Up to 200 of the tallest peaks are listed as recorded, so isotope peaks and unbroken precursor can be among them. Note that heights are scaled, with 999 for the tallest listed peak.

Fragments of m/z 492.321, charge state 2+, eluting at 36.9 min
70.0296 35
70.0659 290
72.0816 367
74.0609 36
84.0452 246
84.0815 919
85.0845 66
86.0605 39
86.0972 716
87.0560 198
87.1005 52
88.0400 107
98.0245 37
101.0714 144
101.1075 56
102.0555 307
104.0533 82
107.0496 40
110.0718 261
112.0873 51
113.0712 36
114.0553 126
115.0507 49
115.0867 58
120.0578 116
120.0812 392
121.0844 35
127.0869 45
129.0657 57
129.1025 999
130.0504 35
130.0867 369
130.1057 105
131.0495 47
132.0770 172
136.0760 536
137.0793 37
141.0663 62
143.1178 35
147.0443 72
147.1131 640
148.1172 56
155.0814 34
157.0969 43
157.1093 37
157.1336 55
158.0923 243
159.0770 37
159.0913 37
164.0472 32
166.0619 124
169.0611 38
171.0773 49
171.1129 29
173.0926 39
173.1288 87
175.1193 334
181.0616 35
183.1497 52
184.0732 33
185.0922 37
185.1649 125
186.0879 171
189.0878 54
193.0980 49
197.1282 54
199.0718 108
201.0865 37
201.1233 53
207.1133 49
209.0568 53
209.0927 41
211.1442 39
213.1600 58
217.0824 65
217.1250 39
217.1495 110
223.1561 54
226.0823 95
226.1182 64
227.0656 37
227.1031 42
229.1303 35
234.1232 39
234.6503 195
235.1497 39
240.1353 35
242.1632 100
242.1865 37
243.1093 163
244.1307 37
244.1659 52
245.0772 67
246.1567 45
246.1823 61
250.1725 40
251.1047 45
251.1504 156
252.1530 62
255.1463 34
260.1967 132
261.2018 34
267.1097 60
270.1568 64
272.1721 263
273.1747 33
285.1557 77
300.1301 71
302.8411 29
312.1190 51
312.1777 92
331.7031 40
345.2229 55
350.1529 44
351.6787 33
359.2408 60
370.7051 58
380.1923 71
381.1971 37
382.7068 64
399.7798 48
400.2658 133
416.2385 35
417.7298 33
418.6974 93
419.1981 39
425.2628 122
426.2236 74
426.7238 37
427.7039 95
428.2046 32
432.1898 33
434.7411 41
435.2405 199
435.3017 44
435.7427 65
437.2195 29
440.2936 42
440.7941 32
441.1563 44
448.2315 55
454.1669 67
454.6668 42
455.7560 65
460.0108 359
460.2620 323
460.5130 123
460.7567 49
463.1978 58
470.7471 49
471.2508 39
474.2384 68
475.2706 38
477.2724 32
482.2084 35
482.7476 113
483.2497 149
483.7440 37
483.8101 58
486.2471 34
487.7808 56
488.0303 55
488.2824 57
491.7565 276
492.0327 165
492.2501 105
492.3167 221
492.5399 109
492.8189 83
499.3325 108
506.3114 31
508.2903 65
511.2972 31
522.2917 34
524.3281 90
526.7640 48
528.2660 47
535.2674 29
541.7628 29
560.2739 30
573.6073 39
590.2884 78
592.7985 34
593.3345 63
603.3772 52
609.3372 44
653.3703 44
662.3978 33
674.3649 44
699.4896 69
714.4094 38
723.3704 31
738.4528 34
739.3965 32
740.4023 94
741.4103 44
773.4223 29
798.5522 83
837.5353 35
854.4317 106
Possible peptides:
1) NAVLRLAVK: strong, 95%
Modifications: none; Theoretical neutral mass: 982.6287 Da; Matched intensity: 29%; Backbone bonds with an ion: 5 of 8; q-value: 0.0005; Observed mass: 982.627 Da
Labelled peaks:
y1 147.1131
y2 246.1823
y6 699.4896
y7 798.5522
y7++ 399.7798
y8++ 435.3017
b2 186.0879
b3 285.1557
b8 837.5353
y1-H2O 129.1025
y1-NH3 130.0867
b2-NH3 169.0611
a1 87.0560
a2 158.0923
prec-NH3++ 483.8101
imm. V 72.0816
imm. K-NH3 84.0815
imm. L/I 86.0972
imm. K 101.1075
imm. R-NH3 112.0873
imm. K-NH3 isotope 85.0845
imm. L/I isotope 87.1005
y1-H2O isotope 130.1057
y1 isotope 148.1172

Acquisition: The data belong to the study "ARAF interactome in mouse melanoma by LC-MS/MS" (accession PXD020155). Taxon: Mus musculus. Cleavage enzyme: trypsin. MS instrument: Q Exactive HF-X | fragmentation: HCD.